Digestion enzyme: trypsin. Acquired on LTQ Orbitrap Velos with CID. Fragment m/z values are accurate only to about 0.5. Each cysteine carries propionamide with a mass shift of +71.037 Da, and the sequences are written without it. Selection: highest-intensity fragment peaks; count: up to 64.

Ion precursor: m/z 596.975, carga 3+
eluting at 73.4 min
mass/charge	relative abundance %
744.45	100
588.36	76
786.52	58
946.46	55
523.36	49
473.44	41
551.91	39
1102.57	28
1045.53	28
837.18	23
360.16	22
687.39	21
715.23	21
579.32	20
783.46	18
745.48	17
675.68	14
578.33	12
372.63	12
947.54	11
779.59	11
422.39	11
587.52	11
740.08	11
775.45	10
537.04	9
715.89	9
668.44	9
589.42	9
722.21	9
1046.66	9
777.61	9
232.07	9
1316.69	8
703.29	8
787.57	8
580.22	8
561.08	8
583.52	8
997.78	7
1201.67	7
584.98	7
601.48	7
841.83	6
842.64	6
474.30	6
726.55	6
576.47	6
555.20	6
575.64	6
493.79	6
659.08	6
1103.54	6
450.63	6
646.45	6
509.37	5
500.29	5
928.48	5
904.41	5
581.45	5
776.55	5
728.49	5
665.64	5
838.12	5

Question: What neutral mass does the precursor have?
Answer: Take the m/z, subtract 1.00728, multiply what remains by 3, and you get 1787.903 Da.

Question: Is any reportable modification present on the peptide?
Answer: No, none to report.

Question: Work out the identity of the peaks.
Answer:
* 744.45 = y7
* 588.36 = y5
* 946.46 = b8
* 523.36 = b9++
* 473.44 = y4
* 551.91 = b10++
* 1102.57 = b10
* 1045.53 = b9
* 360.16 = y3
* 687.39 = y6
* 715.23 = b13++
* 783.46 = b7
* 745.48 = y7 13C
* 947.54 = b8 13C
* 779.59 = b14++
* 422.39 = y8++
* 668.44 = b6
* 589.42 = y5 13C
* 1046.66 = b9 13C
* 232.07 = y2
* 1316.69 = b12
* 1201.67 = b11
* 601.48 = b11++
* 474.30 = y4 13C
* 555.20 = b5
* 659.08 = b12++
* 928.48 = b8-H2O

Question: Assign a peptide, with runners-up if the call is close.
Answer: TPQDLLDYVGVDIQGR
Probability correct: 99%

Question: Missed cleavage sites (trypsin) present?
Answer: Zero missed sites.